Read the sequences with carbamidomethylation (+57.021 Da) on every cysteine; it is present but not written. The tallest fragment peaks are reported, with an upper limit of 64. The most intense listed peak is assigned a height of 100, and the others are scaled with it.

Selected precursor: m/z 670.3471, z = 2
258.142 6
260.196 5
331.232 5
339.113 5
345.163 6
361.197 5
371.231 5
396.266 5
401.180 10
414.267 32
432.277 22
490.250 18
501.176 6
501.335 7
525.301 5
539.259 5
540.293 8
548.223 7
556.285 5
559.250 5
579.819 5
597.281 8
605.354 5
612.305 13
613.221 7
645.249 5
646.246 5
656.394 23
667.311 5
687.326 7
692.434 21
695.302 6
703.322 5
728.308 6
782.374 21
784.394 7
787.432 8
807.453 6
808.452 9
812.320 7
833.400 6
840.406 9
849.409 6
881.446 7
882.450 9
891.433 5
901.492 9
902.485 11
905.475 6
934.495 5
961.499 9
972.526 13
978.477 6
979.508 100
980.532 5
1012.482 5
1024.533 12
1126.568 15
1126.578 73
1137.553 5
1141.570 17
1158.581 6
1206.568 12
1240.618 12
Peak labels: 260.196 [y_2 +LK], 331.232 [y_3 +A], 432.277 [y_4 +T], 692.434 [y_6 +FL], 807.453 [y_7 +D], 979.508 [y_9 +GD], 490.250 [y_9++], 1126.578 [y_10 +F], 1240.618 [y_11 +N], 414.267 [y_4-H2O], 905.475 [y_8-NH3], 961.499 [y_9-H2O], 612.305 [y_11-NH3++], 401.180 [b_4-NH3]
Call: VNFGDDFLTALK (99%)
Molecular formula: C62H94N14O19; Monoisotopic mass: 1338.6820 Da; Share of listed intensity explained: 47%; Bonds covered: 8 of 11; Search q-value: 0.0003; Neutral mass: 1338.680 Da; Order not shown by the fragments: G4-D5, F7-L8, L11-K12

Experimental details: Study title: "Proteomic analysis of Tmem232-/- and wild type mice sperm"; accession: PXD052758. Source organism: Mus musculus. The sample: material: sperm from caudal epididymis; time: 8 weeks old; multiplexed genotypes: Tmem232 knockout and wild type. The enzyme used for digestion was trypsin. Acquired on timsTOF Pro. These are deconvoluted peaks, so an ion of higher charge, the precursor included, can appear at its 1+ m/z.